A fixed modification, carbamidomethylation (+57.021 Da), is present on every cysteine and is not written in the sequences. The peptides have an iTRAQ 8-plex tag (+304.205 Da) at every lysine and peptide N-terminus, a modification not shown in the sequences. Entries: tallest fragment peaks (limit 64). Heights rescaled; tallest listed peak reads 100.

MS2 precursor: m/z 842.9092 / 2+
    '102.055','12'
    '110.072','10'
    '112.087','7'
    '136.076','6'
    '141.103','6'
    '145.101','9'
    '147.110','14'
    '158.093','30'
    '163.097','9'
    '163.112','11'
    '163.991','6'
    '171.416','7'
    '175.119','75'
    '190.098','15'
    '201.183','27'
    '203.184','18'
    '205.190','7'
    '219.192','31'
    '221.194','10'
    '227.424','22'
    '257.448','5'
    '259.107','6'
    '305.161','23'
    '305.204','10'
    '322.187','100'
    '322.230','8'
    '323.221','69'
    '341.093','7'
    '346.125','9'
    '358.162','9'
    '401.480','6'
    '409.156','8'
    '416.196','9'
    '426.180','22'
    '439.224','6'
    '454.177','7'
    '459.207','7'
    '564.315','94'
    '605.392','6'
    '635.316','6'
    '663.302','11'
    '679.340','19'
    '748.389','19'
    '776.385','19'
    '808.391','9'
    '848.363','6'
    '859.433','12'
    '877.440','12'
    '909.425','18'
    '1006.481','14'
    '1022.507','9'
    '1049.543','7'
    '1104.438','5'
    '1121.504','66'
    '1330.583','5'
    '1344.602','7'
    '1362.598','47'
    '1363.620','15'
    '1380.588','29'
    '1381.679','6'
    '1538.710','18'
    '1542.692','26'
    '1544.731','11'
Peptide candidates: {"CQ[-17.0265]SLTEDLEFR": "likely"}
Neutral mass: 1683.804 Da
Fragment ions: 102.055 [Imm-E]; 112.087 [Imm-R-NH3]; 158.093 [y1-NH3+]; 175.119 [y1+]; 305.161 [y2-NH3+]; 322.187 [y2+]; 346.125 [int. TED]; 358.162 [int. EDL]; 459.207 [int. LTED]; 564.315 [y4+]; 635.316 [a3+]; 663.302 [b3+]; 679.340 [y5+]; 776.385 [b4+]; 808.391 [y6+]; 859.433 [b5-H2O+]; 877.440 [b5+]; 909.425 [y7+]; 1006.481 [b6+]; 1022.507 [y8+]; 1121.504 [b7+]; 1363.620 [b9+]

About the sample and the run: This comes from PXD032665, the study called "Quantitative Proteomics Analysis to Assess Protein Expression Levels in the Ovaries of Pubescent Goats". The sample was sourced from Capra hircus. Sample details: strain: Anhui white goat; material: ovary; itraq mix: prepubertal and pubertal ovaries. Digest: trypsin. Mass spectrometer used: Q Exactive HF.